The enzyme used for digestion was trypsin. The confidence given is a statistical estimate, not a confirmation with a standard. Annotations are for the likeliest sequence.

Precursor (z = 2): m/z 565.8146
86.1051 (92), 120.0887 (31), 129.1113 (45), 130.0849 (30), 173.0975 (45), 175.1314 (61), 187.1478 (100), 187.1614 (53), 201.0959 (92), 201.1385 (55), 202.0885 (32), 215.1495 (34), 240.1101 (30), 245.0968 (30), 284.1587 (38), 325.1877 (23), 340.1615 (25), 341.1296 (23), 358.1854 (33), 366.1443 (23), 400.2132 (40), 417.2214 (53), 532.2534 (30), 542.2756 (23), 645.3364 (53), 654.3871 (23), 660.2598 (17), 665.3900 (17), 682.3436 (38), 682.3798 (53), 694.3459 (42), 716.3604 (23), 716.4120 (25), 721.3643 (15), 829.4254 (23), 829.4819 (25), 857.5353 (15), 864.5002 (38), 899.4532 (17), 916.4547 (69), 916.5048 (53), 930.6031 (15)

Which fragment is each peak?
- 417.22: y3
- 532.25: y4
- 645.34: y5
- 716.36: y6
- 829.43: y7
- 916.50: y8
- 899.45: y8-NH3
- 284.16: b3-H2O
- 187.15: a2
- 129.11: imm R

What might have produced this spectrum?
#1 TLSLALDNQR 0.99